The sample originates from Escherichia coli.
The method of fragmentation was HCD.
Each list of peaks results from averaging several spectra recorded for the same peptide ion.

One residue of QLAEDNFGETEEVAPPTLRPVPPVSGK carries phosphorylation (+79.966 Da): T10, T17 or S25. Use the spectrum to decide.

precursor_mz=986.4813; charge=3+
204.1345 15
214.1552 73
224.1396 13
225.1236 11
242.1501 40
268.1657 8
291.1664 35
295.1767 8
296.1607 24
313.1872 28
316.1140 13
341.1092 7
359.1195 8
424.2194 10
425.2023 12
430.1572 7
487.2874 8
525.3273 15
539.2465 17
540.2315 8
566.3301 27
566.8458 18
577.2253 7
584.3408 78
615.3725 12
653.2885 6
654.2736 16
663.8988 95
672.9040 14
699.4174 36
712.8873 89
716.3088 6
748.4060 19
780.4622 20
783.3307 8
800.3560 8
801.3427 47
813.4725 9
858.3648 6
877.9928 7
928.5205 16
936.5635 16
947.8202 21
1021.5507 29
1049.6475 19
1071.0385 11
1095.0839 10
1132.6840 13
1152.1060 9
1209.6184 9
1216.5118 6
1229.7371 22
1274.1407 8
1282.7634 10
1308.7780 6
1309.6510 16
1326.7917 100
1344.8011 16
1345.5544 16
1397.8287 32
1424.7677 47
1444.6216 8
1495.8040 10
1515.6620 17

Result: site T17, QLAEDNFGETEEVAPPT[Phospho]LRPVPPVSGK. There is a fit between y13(2+) at 712.8873, y14(2+) at 748.4060 and y13 at 1424.7677 and T17, and none between y13(2+) at 712.8873, y14(2+) at 748.4060 and y13 at 1424.7677 and T10. What is seen for y3 at 291.1664, y6 at 584.3408 and y8 at 780.4622 fits T17 and does not fit S25.

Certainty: 99%
Peak identities: y2 (204.1345) | a2 (214.1552) | b2-18 (224.1396) | b2-17 (225.1236) | b2 (242.1501) | internal-VAP (268.1657) | y3 (291.1664) | b3-18 (295.1767) | b3-17 (296.1607) | b3 (313.1872) | internal-AED (316.1140) | internal-EDN-18 (341.1092) | internal-EDN (359.1195) | b4-18 (424.2194) | b4-17 (425.2023) | internal-AEDN (430.1572) | y5 (487.2874) | y10(2+) (525.3273) | b5-18 (539.2465) | b5-17 (540.2315) | y6-18 (566.3301) | y11-98(2+) (566.8458) | y6 (584.3408) | y12-98(2+) (615.3725) | b6-18 (653.2885) | b6-17 (654.2736) | y13-98(2+) (663.8988) | y14-98(2+) (699.4174) | y13(2+) (712.8873) | y14(2+) (748.4060) | y8 (780.4622) | b7-18 (800.3560) | b7-17 (801.3427) | y16-98(2+) (813.4725) | b8-17 (858.3648) | y17-98(2+) (877.9928) | y18-98(2+) (928.5205) | y9 (936.5635) | y20-98(2+) (1021.5507) | y10 (1049.6475) | y21-98(2+) (1095.0839) | y11-98 (1132.6840) | y22-98(2+) (1152.1060) | y23-98(2+) (1209.6184) | b11-18 (1216.5118) | y12-98 (1229.7371) | y24-98(2+) (1274.1407) | y13-98 (1326.7917) | b12-18 (1345.5544) | y14-98 (1397.8287) | y13 (1424.7677) | b13-18 (1444.6216) | y14 (1495.8040) | b14-18 (1515.6620)